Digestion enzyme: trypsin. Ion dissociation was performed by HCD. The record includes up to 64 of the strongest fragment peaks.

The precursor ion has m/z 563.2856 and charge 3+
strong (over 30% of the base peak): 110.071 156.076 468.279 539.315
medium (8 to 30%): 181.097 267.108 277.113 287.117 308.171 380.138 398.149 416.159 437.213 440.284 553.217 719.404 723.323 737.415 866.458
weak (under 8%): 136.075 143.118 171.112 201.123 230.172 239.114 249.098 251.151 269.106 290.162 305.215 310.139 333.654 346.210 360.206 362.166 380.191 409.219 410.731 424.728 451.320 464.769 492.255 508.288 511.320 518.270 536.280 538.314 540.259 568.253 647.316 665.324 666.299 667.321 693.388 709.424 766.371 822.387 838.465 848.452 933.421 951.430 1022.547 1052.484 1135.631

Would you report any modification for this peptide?
Reportable modification: yes; a TMTpro tag on the N-terminus.

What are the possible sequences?
[TMTpro]-YAPTEVGLHEMH (0.99)

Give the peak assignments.
y1 156.076
y2 287.117
y3 416.159
y4 553.217
y4++ 277.113
y5 666.299
y5++ 333.654
y6 723.323
y6++ 362.166
y7 822.387
y8 951.430
y9 1052.484
b1 468.279
b2 539.315
b4 737.415
b5 866.458
b7 1022.547
b8 1135.631
y2-H2O 269.106
y3-H2O 398.149
y8-H2O 933.421
b4-H2O 719.404
b5-H2O 848.452
a1 440.284
a2 511.320
a4 709.424
a5 838.465
internal-GL-CO 143.118
internal-GL 171.112
internal-HE-CO 239.114
internal-HE-H2O 249.098
internal-LH 251.151
internal-HE 267.108
internal-GLH 308.171
internal-LHE 380.191
internal-GLHE 437.213
immonium H 110.071
immonium Y 136.075
cleaved tag 305.215

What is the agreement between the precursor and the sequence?
The error is -0.6 ppm, given a calculated m/z of 563.2860.

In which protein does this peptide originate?
Filamin-B (FLNB, O75369), residues 1788 to 1799.

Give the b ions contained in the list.
b1, b2, b4, b5, b7 and b8.